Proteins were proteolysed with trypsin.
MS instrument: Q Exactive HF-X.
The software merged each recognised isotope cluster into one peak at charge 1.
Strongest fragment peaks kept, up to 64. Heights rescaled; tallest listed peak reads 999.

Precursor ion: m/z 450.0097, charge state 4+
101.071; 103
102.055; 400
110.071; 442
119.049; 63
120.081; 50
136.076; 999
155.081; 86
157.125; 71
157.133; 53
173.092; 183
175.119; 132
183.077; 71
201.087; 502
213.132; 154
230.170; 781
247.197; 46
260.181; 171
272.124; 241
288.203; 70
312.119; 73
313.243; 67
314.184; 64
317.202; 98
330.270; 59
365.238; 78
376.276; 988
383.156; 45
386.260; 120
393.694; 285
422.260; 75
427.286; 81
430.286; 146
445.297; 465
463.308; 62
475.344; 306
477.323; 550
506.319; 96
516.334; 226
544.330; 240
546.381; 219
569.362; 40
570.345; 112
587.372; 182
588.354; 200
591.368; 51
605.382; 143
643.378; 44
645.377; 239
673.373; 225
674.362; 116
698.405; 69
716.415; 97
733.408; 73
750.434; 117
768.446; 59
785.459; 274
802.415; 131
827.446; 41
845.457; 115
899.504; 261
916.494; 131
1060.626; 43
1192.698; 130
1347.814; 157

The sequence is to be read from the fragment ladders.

The precursor has m/z 450.0097 and charge 4+, which gives a neutral mass of 1796.010 Da.

The y ions, taken from the C-terminus, build up from water plus a proton (19.018):
y1 376.276: +357.258 = K(+229.16)
y2 477.323: +101.047 = T
y3 605.382: +128.059 = Q
y4 768.446: +163.064 = Y
From: last y ion; to: whole peptide (MH+); difference: 1028.57 = a stretch that the mass alone does not identify

b-ion series, N-terminus onward, starting at 1.007 (a proton):
b2 445.297: +444.290 = tentatively K(+229.16) + S, order unknown
b3 516.334: +71.037 = A
b4 645.377: +129.043 = E
b5 716.415: +71.038 = A
b6 845.457: +129.042 = E
b7 916.494: +71.037 = A

Joining the ladders at b 916.494 and y 768.446: 113.08 = L/I

What the steps support is [444.290]AEAEALYQTK[TMT6plex]; they leave the rest open. Leu and Ile weigh the same, so both are written L.

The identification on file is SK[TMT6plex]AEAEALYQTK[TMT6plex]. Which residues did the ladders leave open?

444.290 Da is SK[TMT6plex], whose residues add up to 444.290.
Calculated mass 1796.009 Da; observed 1796.010 Da.

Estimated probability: 0.99
Peak identities: {"376.276": "y1", "477.323": "y2", "605.382": "y3", "768.446": "y4", "445.297": "b2", "516.334": "b3", "645.377": "b4", "716.415": "b5", "845.457": "b6", "916.494": "b7", "587.372": "y3-H2O", "588.354": "y3-NH3", "750.434": "y4-H2O", "427.286": "b2-H2O", "314.184": "b4-H2O++", "698.405": "b5-H2O", "827.446": "b6-H2O", "272.124": "int. AEA", "101.071": "imm. Q", "102.055": "imm. E", "136.076": "imm. Y", "230.170": "intact tag"}